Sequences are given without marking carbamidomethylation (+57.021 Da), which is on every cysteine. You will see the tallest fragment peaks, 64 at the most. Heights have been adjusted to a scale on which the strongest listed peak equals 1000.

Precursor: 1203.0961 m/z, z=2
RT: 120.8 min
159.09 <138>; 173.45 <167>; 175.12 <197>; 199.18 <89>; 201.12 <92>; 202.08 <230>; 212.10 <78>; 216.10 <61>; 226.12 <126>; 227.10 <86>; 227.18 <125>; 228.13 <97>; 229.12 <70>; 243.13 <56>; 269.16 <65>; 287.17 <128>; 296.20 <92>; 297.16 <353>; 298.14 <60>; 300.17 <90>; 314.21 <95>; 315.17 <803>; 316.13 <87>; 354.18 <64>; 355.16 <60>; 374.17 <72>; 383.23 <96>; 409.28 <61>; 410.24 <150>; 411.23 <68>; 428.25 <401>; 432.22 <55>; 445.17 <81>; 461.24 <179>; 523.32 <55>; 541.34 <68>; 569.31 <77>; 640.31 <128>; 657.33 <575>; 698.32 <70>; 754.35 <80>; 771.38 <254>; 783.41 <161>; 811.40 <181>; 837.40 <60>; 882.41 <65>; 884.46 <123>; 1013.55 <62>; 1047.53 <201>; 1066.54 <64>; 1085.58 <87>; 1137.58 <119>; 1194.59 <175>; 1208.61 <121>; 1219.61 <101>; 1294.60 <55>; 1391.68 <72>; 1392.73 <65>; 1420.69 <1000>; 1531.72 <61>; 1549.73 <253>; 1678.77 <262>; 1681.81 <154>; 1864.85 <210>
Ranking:
1) NSILLWEEPEFYLNPQQER - firm, 99%
Modified residues: none
Theoretical neutral mass: 2404.1699 Da
Precursor error: +3.2 ppm
Share of listed intensity explained: 76%
Bonds covered: 14 of 18
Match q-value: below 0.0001
Protein match: Uncharacterized protein (HMPREF0397_0777, D5RC42)
Residues: 195-213
Measured neutral mass: 2404.178 Da
Ions assigned: 159.09 is Imm-W | 175.12 is y1 | 199.18 is int IL-CO | 201.12 is int SI | 202.08 is b2 | 212.10 is int NP | 226.12 is int PQ | 227.10 is int EP | 227.18 is int IL | 228.13 is int LN | 287.17 is a3 | 296.20 is int SIL-H2O | 297.16 is b3-H2O | 298.14 is b3-NH3 | 300.17 is int LW | 314.21 is int SIL | 315.17 is b3 | 316.13 is int WE | 354.18 is int PQQ | 374.17 is int PEF | 410.24 is b4-H2O | 411.23 is b4-NH3 | 428.25 is b4 | 432.22 is y3 | 445.17 is int WEE | 523.32 is b5-H2O | 541.34 is b5 | 640.31 is y5-NH3 | 657.33 is y5 | 754.35 is y6-NH3 | 771.38 is y6 | 884.46 is y7 | 1047.53 is y8 | 1194.59 is y9 | 1420.69 is y11 | 1531.72 is y12-H2O | 1549.73 is y12 | 1678.77 is y13 | 1864.85 is y14

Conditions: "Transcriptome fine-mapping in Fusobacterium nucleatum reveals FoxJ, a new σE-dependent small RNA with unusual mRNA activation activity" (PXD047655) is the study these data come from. organism=Fusobacterium nucleatum subsp. nucleatum ATCC 23726. Sample conditions: strain: ATCC 23726; material: cells; genome: NZ_CP028109.1. The proteins had been digested by trypsin. How were the spectra acquired? On Orbitrap Fusion, using HCD.